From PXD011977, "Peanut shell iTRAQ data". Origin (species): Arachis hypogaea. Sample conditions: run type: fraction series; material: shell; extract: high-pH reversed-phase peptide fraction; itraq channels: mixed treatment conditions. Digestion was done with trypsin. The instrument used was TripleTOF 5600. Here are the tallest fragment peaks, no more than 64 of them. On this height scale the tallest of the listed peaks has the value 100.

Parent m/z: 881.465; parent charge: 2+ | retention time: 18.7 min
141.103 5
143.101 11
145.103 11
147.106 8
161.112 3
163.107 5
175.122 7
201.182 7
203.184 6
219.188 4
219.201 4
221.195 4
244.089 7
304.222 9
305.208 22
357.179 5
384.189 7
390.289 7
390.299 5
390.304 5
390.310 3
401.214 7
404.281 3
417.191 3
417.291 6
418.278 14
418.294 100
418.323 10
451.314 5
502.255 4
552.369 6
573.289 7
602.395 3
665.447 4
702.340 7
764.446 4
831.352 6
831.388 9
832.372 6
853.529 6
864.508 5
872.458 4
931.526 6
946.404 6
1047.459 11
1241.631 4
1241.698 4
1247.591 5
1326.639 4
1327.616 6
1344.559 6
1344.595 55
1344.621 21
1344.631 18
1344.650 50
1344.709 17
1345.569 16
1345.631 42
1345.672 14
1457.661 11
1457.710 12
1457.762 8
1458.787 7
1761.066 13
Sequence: [iTRAQ8plex]-LPSITDEEATPER (prob. 99%)
Monoisotopic mass: 1760.9099 Da
Bonds covered: 11 of 12
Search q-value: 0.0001
Peak assignments: [(175.122, "y1"), (384.189, "y3-NH3"), (390.304, "a1"), (401.214, "y3"), (418.294, "b1"), (502.255, "y4"), (573.289, "y5"), (702.340, "y6"), (831.388, "y7"), (872.458, "parent-H2O(2+)"), (931.526, "b6"), (946.404, "y8"), (1047.459, "y9"), (1247.591, "y11"), (1326.639, "y12-H2O"), (1327.616, "y12-NH3"), (1344.631, "y12"), (1458.787, "b11")]